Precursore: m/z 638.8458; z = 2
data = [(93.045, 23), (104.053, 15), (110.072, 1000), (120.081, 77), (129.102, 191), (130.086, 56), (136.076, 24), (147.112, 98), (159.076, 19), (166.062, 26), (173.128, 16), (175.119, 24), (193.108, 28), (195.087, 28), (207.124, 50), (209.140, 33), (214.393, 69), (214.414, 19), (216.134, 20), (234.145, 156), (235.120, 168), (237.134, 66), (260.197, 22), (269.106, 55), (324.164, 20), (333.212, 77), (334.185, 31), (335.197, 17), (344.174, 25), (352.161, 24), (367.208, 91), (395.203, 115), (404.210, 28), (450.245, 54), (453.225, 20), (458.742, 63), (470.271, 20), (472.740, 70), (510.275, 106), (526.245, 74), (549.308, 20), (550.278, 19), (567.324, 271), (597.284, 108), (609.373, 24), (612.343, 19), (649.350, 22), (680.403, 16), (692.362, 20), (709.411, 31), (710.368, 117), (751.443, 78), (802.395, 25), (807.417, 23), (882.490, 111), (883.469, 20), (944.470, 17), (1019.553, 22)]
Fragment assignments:
110.072,immonium H
567.324,y5
129.102,y1-H2O
235.120,int. PH
234.145,y2
710.368,b7
395.203,b4
882.490,y8
597.284,b6
510.275,y9++
147.112,y1
367.208,a4
751.443,y7
333.212,y3
526.245,b5
472.740,b9++
237.134,int. VH
130.086,y1-NH3
269.106,int. HM
207.124,int. PH-CO
209.140,int. VH-CO
334.185,int. PHV
404.210,b8++
807.417,b8
1019.553,y9
216.134,y2-H2O
453.225,int. HMAI
470.271,y4
692.362,b7-H2O
324.164,int. SVH
549.308,y5-H2O
159.076,b2
944.470,b9
680.403,y6
104.053,immonium M
Interpretation: ASVHMAIPHVSK [near certain]
Molecular formula: C56H93N17O15S
Calculated mass: 1275.6758 Da
Cleavages seen: 10 of 11
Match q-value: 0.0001
Organism: Dreissena polymorpha

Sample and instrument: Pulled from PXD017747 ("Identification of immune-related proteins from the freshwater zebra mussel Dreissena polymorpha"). The biological material was derived from Dreissena polymorpha. Digestion protease: trypsin. The data come from Q Exactive HF.